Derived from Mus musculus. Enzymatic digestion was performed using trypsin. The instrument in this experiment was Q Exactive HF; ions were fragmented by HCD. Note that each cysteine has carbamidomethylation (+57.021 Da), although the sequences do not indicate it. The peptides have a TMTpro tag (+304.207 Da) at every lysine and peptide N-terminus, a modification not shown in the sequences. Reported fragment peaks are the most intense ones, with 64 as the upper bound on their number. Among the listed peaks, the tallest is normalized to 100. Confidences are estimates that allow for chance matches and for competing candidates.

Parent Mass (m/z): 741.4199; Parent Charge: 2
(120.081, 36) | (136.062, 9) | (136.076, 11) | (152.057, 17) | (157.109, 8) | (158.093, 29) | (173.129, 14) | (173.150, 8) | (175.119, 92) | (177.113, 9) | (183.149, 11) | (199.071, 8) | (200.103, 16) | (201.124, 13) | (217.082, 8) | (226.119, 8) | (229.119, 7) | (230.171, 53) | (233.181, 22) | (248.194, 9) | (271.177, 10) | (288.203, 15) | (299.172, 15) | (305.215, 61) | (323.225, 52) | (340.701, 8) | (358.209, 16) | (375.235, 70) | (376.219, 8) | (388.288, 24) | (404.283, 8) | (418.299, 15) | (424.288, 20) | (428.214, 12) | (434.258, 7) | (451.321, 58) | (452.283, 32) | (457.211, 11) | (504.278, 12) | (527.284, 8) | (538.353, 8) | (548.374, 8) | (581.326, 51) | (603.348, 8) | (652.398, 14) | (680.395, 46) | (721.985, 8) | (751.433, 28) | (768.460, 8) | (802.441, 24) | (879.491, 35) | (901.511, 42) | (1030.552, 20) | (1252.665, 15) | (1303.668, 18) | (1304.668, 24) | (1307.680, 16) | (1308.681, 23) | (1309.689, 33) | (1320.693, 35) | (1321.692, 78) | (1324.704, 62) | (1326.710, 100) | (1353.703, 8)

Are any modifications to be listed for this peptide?
The answer is no.

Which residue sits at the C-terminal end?
R, arginine.

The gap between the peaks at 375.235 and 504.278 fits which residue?
That is a gap of 129.043, so it matches glutamate (E) (residue mass 129.043).

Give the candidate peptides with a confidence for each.
* FEVAQVESLR (99%)

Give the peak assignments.
120.081 imm F, 157.109 y(1)-H2O+, 158.093 y(1)-NH3+, 175.119 y(1)+, 271.177 y(2)-NH3+, 288.203 y(2)+, 299.172 int. VAQ, 305.215 tag ion, 358.209 y(3)-NH3+, 375.235 y(3)+, 424.288 a(1)+, 428.214 int. EVAQ, 452.283 b(1)+, 504.278 y(4)+, 581.326 b(2)+, 603.348 y(5)+, 652.398 a(3)+, 680.395 b(3)+, 751.433 b(4)+, 802.441 y(7)+, 879.491 b(5)+, 901.511 y(8)+, 1030.552 y(9)+

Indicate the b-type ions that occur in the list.
b1, b2, b3, b4 and b5.

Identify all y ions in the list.
y1, y2, y3, y4, y5, y7, y8 and y9.

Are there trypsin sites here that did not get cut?
Missed cleavages: none.

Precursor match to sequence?
Calculation gives m/z 741.4178, hence an error of +2.8 ppm.